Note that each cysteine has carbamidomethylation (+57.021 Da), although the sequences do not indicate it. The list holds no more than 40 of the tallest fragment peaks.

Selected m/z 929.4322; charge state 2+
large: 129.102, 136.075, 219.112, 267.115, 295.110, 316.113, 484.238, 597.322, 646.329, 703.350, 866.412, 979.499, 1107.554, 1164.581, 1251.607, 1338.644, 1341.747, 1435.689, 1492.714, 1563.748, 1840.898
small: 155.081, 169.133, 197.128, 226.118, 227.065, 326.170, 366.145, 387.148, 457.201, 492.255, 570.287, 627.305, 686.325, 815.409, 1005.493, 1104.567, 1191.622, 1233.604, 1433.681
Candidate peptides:
- YMAGPSSGQIYGPGPRGY	0.99
Monoisotopic mass: 1856.8516 Da
Mass error: -0.9 ppm
Share of listed intensity explained: 79%
Source protein: Lipoma-preferred partner homolog (Lpp, Q8BFW7)
Taxon: Mus musculus
Measured neutral mass: 1856.850 Da
Peaks accounted for: 136.075 is imm(Y), 155.081 is GP internal, 226.118 is AGP internal, 267.115 is a2, 295.110 is b2, 366.145 is b3, 457.201 is PSSGQ internal, 492.255 is y4, 570.287 is PSSGQI internal, 646.329 is y6, 686.325 is y7-NH3, 703.350 is y7, 866.412 is y8, 979.499 is y9, 1107.554 is y10, 1164.581 is y11, 1233.604 is y12-H2O, 1251.607 is y12, 1338.644 is y13, 1435.689 is y14, 1492.714 is y15, 1563.748 is y16

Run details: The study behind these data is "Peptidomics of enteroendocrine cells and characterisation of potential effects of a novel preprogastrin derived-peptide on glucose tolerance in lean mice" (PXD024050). Species: Mus musculus. Was there a digestion step? No, the peptides were measured without protease treatment. Analysis was carried out on Q Exactive.